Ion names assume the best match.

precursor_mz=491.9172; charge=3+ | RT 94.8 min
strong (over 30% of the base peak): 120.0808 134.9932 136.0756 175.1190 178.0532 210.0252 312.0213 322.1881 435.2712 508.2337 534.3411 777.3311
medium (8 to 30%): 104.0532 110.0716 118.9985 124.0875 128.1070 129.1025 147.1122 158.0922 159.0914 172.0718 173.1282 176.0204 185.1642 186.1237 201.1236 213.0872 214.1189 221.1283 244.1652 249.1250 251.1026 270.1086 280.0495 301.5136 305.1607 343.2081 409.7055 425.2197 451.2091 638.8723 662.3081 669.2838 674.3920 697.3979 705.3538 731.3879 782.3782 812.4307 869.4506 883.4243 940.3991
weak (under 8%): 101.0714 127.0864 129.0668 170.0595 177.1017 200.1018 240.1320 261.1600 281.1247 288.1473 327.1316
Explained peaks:
mz,ion
175.1190,y1
322.1881,y2
435.2712,y3
534.3411,y4
697.3979,y5
812.4307,y6
869.4506,y7
288.1473,b2
451.2091,b3
508.2337,b4
662.3081,b6
777.3311,b7
940.3991,b8
158.0922,y1-NH3
305.1607,y2-NH3
261.1600,internal LF
270.1086,internal PGD
327.1316,internal GPGD
104.0532,imm. M
120.0808,imm. F
136.0756,imm. Y
Top candidate: RMYGPGDYVLFR (firm)
Modifications: none; Theoretical neutral mass: 1472.7235 Da; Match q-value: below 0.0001; Neutral mass: 1472.730 Da; Residues the ladder does not order: R1-M2

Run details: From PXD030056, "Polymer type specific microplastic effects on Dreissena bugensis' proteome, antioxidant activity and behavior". Sample origin: Dreissena rostriformis bugensis. Sample conditions: material: digestive gland. The peptides come from proteins digested with trypsin. The measurements were made on Q Exactive HF-X.